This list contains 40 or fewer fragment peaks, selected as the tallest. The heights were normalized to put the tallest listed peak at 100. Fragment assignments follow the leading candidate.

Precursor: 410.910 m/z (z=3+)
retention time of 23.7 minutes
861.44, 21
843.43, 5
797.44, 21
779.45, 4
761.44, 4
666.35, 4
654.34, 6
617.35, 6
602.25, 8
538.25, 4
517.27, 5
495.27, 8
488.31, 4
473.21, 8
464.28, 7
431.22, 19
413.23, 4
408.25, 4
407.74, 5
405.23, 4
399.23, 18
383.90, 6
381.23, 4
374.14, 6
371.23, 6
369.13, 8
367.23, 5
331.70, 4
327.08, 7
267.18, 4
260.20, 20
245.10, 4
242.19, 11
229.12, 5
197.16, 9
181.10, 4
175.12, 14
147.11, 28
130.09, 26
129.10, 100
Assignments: [(147.11, "y1 +K"), (260.20, "y2 +L"), (488.31, "y4 +VE"), (617.35, "y5 +E"), (861.44, "y7 +PM(ox)"), (431.22, "y7^2+"), (495.27, "y8^2+ +K"), (242.19, "b2 +KL"), (129.10, "y1-H2O"), (130.09, "y1-NH3"), (371.23, "y3-H2O"), (797.44, "y7-CH4SO"), (843.43, "y7-H2O"), (413.23, "b7-NH3^2+"), (405.23, "p-NH3^3+"), (374.14, "int(PM(ox)E)"), (473.21, "int(PM(ox)EV)"), (602.25, "int(PM(ox)EVE)")]
Assignment: KLKPM(ox)EVELK
Est. probability: 98%
Mods: oxidation on M5
Elemental formula: C55H99N13O16S
Bonds covered: 6 of 9
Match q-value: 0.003
Neutral mass: 1229.708 Da
Peptide ends: one end was not made by the enzyme
Order taken from the database: K1-L2, P4-M5, V7-E8

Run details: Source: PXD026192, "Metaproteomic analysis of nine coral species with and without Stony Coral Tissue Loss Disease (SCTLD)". Experimental condition: organism: Dichocoenia stokesii; material: coral nubbin (tissue with skeleton). Digestion was done with trypsin. MS used: Orbitrap Fusion Lumos.